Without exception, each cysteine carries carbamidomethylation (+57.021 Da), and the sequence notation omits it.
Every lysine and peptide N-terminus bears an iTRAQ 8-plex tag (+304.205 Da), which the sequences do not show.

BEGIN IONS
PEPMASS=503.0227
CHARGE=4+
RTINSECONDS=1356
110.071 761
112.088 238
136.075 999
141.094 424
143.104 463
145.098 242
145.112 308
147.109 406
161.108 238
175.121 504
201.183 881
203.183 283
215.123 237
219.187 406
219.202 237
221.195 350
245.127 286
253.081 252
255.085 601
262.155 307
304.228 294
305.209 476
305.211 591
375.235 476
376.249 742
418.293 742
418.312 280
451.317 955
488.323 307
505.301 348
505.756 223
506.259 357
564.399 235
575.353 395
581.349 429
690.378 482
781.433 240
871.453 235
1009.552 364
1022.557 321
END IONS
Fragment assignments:
m/z 376.249: b1
m/z 175.121: y1
m/z 690.378: y6
m/z 375.235: y3
m/z 575.353: y5
m/z 505.301: b2
m/z 262.155: y2
m/z 488.323: y4
m/z 245.127: y2-NH3
m/z 112.088: imm R-NH3
m/z 505.756: b6^2
What it could be:
1) AEFSDRVPIN[+0.9840]SIISR, firm
Molecular formula: C81[13C]7H145N24[15N]O28
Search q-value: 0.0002
Residues the ladder does not order: F3-R6, V7-I9

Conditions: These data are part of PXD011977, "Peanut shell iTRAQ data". The specimen is from Arachis hypogaea. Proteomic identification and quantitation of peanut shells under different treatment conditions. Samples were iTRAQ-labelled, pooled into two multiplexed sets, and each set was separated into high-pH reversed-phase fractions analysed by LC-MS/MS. Recorded for this sample: run type: fraction series; material: shell; extract: high-pH reversed-phase peptide fraction; itraq channels: mixed treatment conditions. Digest: trypsin. Acquired on TripleTOF 5600.